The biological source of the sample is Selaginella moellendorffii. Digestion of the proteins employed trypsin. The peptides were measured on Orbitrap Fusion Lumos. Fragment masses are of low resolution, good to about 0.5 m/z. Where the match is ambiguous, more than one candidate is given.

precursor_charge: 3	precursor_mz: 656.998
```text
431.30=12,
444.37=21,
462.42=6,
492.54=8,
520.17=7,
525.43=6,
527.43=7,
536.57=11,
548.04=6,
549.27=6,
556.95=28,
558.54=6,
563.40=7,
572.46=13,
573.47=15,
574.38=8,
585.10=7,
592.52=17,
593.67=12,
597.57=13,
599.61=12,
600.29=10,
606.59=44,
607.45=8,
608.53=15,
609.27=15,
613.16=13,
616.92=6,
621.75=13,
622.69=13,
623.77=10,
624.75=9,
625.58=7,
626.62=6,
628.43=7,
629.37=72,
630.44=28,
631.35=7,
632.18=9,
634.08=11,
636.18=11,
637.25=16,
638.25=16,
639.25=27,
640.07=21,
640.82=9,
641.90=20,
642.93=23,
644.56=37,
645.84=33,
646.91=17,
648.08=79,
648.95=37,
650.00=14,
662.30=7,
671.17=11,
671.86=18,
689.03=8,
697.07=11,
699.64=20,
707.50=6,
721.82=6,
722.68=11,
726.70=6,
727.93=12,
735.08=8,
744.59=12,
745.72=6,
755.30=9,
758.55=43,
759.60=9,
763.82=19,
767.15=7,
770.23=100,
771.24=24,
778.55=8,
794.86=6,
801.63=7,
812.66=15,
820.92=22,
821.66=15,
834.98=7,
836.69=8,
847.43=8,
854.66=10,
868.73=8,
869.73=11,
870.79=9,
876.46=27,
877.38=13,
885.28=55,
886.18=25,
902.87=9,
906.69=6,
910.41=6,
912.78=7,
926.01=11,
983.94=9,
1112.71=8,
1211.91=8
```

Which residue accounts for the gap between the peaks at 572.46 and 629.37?
The interval measures 56.91 and matches glycine (G), residue mass 57.02.

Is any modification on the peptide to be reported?
No modifications to list.

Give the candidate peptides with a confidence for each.
AEETPVVKEEVEGGAPEAK (confident)

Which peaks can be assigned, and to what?
431.30 b4, 444.37 y4, 492.54 b9²⁺, 556.95 b10²⁺, 558.54 y11²⁺, 572.46 y6, 606.59 b11²⁺, 622.69 y12²⁺, 629.37 y7, 630.44 y7 isotope, 671.17 b12²⁺, 671.86 y13²⁺, 699.64 b13²⁺, 727.93 b14²⁺, 758.55 y8, 759.60 y8 isotope, 770.23 y15²⁺, 854.66 b8, 885.28 y17²⁺, 1112.71 b10

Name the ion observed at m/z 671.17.
m/z 671.17 = b12²⁺; the first 12 residues (AEETPVVKEEVE), charge 2+.

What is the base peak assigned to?
What appears at m/z 770.23 is y15²⁺, namely the last 15 residues (PVVKEEVEGGAPEAK), charge 2+.